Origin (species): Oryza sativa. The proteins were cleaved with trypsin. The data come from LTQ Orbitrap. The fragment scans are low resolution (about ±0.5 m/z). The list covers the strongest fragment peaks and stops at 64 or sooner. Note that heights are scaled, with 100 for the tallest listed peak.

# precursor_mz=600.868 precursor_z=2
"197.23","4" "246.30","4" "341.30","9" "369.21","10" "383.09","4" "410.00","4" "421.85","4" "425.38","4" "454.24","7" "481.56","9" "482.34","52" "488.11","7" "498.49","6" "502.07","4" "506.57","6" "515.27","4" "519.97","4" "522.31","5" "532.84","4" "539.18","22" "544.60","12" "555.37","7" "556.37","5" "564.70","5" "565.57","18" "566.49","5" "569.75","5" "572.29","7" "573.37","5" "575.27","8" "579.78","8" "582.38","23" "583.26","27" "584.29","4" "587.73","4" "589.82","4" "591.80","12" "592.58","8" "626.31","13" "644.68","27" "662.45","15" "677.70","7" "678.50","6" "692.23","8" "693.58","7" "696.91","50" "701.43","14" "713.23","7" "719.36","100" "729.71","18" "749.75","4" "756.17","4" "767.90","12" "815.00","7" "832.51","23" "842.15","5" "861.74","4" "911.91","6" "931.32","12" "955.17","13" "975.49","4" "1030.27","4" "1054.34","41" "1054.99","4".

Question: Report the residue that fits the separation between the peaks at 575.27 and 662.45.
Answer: The distance between the peaks is 87.18, which fits the residue mass of serine (S), 87.03.

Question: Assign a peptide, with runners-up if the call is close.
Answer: AVVVLGSSEIVK [0.99]

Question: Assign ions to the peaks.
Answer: y2 (246.30), a4 or y3-H2O (341.30), b4 (369.21), a5 (454.24), b5 (482.34), y4 (488.11), b6 (539.18), y11^2 (565.57), y5 (575.27), parent-H2O^2 (591.80), b7 (626.31), y6 (662.45), y7-H2O (701.43), b8 (713.23), y7 (719.36), y8 (832.51), y9 (931.32), b11 (1054.34)

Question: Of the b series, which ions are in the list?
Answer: b4, b5, b6, b7, b8 and b11.

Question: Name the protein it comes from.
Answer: Superoxide dismutase [Cu-Zn] 1 (SODCC1, Q0DRV6), residues 4 to 15; it is shared, with other genes numbering 1.

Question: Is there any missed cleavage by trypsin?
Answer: No.

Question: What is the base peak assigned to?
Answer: Ion y7 is the peak at m/z 719.36: the last 7 residues (GSSEIVK), charge 1+.